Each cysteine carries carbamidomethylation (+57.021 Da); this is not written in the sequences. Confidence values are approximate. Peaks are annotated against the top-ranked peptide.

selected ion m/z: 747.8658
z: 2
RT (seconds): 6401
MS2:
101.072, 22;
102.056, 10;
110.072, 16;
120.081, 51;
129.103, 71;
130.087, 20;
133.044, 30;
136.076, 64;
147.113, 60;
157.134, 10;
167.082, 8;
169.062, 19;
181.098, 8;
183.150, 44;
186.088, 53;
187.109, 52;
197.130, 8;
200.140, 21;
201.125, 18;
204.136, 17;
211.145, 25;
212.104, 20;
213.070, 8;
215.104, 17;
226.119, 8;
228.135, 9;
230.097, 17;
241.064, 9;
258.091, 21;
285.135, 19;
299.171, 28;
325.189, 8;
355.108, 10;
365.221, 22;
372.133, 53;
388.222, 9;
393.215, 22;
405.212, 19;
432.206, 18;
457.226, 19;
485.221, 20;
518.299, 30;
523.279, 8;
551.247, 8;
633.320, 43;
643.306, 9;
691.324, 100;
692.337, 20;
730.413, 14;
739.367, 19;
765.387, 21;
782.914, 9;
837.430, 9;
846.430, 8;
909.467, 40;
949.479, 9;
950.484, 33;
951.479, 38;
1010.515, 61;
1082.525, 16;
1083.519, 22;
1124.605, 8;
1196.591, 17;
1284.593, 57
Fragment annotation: 147.113 (y1), 405.212 (y4), 518.299 (y5), 633.320 (y6), 909.467 (y8), 1010.515 (y9), 258.091 (b2), 372.133 (b3), 485.221 (b4), 129.103 (y1-H2O), 130.087 (y1-NH3), 355.108 (b3-NH3), 133.044 (a1), 230.097 (a2), 457.226 (a4), 325.189 (int PNL), 136.076 (imm. Y)
Proposed sequence: CPNLTYLN[Deamidated]LSGNK [98%]
Modified residues: deamidation on N8; Formula: C64H103N17O22S; Calculated monoisotopic mass: 1493.7184 Da; Error: -0.9 ppm; Matched intensity: 37%; Backbone bonds with an ion: 8 of 12; From protein: Acidic leucine-rich nuclear phosphoprotein 32 family member E (ANP32E, Q9BTT0); Species: Homo sapiens

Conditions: The sample analysed here came from Homo sapiens. Experimental condition: material: cell line. Proteolysis was carried out with trypsin. Fragmentation = HCD.